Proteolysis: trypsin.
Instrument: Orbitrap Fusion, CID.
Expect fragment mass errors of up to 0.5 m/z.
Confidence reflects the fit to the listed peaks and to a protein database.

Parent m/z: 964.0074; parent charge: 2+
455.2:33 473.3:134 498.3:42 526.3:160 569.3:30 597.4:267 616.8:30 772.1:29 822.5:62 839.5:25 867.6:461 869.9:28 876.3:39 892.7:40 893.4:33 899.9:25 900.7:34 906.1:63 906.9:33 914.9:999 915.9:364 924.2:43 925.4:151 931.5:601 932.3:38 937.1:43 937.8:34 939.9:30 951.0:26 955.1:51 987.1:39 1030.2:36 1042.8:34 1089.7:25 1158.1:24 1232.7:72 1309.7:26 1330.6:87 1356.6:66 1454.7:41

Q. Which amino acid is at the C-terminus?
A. It is lysine (K).

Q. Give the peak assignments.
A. 473.3: y2 +PK(tmt), 867.6: y6, 1330.6: y11, 455.2: b3 +(tmt)-GPA, 526.3: b4 +A, 597.4: b5 +A, 822.5: b8 +PGA, 893.4: b9 +A, 1232.7: y11-H3PO4, 772.1: y15-H3PO4++, 1356.6: b14-H3PO4, 498.3: a4, 569.3: a5, 914.9: parent-H3PO4++, 955.1: parent-H2O++

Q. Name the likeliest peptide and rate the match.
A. (tmt)-GPAAAPGAAS(ph)PPAEPK(tmt) [99%]

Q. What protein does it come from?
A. Ubiquilin-2 (Ubqln2, Q9QZM0), residues 16 to 31.